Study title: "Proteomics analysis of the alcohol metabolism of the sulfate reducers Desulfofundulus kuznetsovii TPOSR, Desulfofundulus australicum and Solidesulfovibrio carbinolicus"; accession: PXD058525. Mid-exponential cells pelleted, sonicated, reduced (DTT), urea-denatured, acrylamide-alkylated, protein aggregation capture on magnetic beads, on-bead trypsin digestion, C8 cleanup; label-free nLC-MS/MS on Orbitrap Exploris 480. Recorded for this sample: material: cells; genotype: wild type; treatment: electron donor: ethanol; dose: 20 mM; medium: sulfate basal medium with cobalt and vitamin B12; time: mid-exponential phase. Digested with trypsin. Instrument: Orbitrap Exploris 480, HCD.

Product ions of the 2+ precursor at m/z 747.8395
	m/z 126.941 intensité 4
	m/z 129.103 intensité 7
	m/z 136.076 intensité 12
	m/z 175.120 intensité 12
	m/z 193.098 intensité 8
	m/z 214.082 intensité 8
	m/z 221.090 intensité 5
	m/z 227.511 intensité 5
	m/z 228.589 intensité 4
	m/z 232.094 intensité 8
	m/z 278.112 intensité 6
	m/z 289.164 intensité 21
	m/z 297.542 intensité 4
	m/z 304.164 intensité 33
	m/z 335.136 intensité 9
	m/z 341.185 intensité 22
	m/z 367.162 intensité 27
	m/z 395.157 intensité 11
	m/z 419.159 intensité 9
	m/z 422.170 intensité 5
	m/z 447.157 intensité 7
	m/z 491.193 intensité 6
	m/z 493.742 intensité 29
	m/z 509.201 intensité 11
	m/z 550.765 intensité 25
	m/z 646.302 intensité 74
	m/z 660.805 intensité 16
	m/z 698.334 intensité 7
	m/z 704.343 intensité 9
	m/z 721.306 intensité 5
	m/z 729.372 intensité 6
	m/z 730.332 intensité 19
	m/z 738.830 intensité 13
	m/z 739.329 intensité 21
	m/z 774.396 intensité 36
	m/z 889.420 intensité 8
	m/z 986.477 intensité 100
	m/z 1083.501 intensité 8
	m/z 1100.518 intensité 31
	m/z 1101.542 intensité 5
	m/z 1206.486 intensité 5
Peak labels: y(1) +R = 175.120, y(2) +N = 289.164, y(5) +PME = 646.302, y(6) +K = 774.396, y(7) +D = 889.420, y(8) +P = 986.477, y(8)++ = 493.742, y(9) +N = 1100.518, y(9)++ = 550.765, y(11)++ +GY = 660.805, b(3) +SSG = 232.094, b(4) +Y = 395.157, b(5) +N = 509.201, y(9)-NH3 = 1083.501, b(3)-H2O = 214.082, b(5)-H2O = 491.193, a(4) = 367.162, parent-H2O++ = 738.830, parent-NH3++ = 739.329, int(YN) = 278.112, int(GYN) = 335.136, int(PDK) = 341.185, int(SGYN) = 422.170, imm(Y) = 136.076
Potential peptides:
* SSGYNPDKPMENR (99%)
Modified residues: none
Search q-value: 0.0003
Observed mass: 1493.664 Da
Specificity: one end was not made by the enzyme
Residues the ladder does not order: P9-E11